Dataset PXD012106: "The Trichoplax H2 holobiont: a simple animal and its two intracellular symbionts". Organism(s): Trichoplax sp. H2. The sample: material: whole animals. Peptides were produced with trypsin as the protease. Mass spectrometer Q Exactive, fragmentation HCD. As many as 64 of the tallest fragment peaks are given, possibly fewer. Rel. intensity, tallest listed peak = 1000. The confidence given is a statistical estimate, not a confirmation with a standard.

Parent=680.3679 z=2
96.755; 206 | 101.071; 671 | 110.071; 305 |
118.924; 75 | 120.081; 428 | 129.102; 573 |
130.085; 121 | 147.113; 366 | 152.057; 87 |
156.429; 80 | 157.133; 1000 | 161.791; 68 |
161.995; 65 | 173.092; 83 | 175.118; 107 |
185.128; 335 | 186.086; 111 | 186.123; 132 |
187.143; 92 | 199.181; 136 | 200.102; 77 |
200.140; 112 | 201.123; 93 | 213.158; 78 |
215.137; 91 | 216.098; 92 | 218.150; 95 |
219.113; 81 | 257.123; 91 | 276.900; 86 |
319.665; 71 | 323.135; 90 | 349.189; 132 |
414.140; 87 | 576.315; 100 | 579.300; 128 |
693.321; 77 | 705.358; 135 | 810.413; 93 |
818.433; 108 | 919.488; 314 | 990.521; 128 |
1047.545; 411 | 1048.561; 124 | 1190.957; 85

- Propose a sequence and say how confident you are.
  {"AIQGATLENIMAK": 0.99}

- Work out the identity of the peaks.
  m/z 101.071: immonium Q
m/z 129.102: y1-H2O
m/z 130.085: y1-NH3
m/z 147.113: y1
m/z 157.133: a2
m/z 173.092: internal AT
m/z 185.128: b2
m/z 186.086: internal QG
m/z 187.143: internal TL-CO
m/z 200.140: y2-H2O
m/z 201.123: y2-NH3
m/z 215.137: internal TL
m/z 218.150: y2
m/z 257.123: internal QGA
m/z 349.189: y3
m/z 576.315: y5
m/z 579.300: y11-H2O^2
m/z 705.358: y6
m/z 919.488: y8
m/z 990.521: y9
m/z 1047.545: y10

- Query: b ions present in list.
  b2.

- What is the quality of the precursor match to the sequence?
  A theoretical m/z of 680.3687 puts the error at -1.1 ppm.

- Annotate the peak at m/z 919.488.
  The signal at m/z 919.488 corresponds to y8, namely the last 8 residues (TLENIMAK), charge 1+.